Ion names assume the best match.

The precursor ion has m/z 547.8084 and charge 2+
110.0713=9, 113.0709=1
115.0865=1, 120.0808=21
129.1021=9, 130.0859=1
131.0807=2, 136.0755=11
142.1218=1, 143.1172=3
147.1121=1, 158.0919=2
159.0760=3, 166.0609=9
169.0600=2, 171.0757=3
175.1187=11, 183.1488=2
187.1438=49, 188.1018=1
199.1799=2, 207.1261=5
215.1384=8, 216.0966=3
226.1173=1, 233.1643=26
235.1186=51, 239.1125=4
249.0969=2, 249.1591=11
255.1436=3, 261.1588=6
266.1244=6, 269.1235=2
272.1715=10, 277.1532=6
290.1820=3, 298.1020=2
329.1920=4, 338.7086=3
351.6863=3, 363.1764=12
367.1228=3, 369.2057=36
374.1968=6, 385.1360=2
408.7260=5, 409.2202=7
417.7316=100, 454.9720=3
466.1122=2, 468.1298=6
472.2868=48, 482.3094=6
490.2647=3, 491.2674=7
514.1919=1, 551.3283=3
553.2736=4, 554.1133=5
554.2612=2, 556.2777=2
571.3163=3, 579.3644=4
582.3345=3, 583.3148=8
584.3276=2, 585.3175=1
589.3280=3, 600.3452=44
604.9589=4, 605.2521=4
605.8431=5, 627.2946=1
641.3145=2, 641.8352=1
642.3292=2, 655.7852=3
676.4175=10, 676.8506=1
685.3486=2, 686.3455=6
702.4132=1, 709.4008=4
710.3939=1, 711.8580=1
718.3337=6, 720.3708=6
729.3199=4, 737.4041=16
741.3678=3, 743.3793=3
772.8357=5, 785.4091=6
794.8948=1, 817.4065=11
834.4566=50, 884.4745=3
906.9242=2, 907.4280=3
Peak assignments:
175.1187 y1 +R
472.2868 y4 +PLS
600.3452 y5 +Q
737.4041 y6 +H
369.2057 y6(2+)
834.4566 y7 +P
417.7316 y7(2+)
491.2674 y8(2+) +F
261.1588 b2 +LF
158.0919 y1-17
582.3345 y5-18
583.3148 y5-17
409.2202 y7-17(2+)
351.6863 b6-18(2+)
408.7260 b7-17(2+)
233.1643 a2
226.1173 internal QP
235.1186 internal PH
266.1244 internal HQ
363.1764 internal PHQ
110.0713 imm(H)
120.0808 imm(F)
ID: LFPHQPLSR
Estimated probability: 0.99
Lower-ranked matches: none
PTMs: none
Chemical formula: C51H79N15O12
Calculated mass: 1093.6033 Da
Mass error: -0.9 ppm
Share of listed intensity explained: 59%
Bonds covered: 6 of 8
Precursor neutral mass: 1093.602 Da

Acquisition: The sample originates from Homo sapiens. Ions fragmented via HCD.